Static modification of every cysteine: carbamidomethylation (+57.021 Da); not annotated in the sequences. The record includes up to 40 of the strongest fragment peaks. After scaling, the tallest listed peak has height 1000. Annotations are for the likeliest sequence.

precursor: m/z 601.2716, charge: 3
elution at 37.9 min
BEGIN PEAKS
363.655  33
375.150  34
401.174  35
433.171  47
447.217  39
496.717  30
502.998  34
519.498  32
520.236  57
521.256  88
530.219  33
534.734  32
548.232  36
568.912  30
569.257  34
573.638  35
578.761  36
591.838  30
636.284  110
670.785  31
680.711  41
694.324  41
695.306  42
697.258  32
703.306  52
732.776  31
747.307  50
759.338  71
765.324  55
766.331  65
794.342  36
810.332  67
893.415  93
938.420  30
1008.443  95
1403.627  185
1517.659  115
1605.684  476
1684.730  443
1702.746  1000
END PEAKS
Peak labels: 521.256 (y5), 636.284 (y6 +D), 765.324 (y7 +E), 893.415 (y8 +K), 447.217 (y8++), 1008.443 (y9 +D), 1403.627 (y12 +TFF), 1605.684 (y14 +SD), 1702.746 (y15 +P), 747.307 (y7-H2O), 569.257 (y10-H2O++), 794.342 (y14-H2O++), 1684.730 (y15-H2O), 375.150 (int. DGTT), 520.236 (int. FDKE), 548.232 (int. PSDTF), 695.306 (int. PSDTFF)
Call: VPSDTFFDKEDGTTDK (near certain, 99%)
PTMs: none
Elemental formula: C78H116N18O31
Bonds covered: 8 of 15
Measured neutral mass: 1800.793 Da
Order taken from the database: S3-D4, T5-F7, G12-K16

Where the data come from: The protease here was trypsin. The peptides were measured on timsTOF Pro.